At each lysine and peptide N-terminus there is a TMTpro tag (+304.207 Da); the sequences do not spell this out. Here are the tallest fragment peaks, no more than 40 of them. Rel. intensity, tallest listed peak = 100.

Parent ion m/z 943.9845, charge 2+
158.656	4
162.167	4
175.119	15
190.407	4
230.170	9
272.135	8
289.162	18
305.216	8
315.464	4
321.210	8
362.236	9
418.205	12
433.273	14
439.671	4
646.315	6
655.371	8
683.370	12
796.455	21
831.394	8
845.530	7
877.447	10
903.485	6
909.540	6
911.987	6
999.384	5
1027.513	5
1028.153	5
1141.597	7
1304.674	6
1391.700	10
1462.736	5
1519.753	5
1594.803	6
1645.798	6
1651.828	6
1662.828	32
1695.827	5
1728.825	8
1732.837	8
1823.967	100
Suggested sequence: GASYLLM[+15.9949]GQVEENR
Conf.: 0.99
PTMs: oxidation on M7 | Calculated monoisotopic mass: 1885.9529 Da | Explained intensity: 38% | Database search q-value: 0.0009 | Organism: Mus musculus | Precursor neutral mass: 1885.954 Da | Stretches of unproven order: S3-Y4, G8-Q9, V10-E11
Fragment assignments: {"796.455": "b5+", "289.162": "y2+", "175.119": "y1+", "433.273": "b2+", "418.205": "y3+", "683.370": "b4+", "362.236": "b1+", "305.216": "cleaved tag", "272.135": "y2-NH3+", "655.371": "a4+", "831.394": "y7+", "646.315": "y5+", "909.540": "b6+", "911.987": "precursor-CH4SO++", "1695.827": "b13-NH3+", "1027.513": "y9-CH4SO+"}

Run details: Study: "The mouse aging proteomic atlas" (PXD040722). The material is from Mus musculus. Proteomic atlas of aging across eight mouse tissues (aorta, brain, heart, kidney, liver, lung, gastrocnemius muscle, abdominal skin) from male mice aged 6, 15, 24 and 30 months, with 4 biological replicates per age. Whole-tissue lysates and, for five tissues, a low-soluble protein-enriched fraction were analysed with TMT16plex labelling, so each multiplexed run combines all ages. Sample details: strain: C57BL/6J; genotype: wild type; mixed in run: ages 6, 15, 24 and 30 months. Digestion protease: trypsin. Instrument = Orbitrap Fusion Lumos.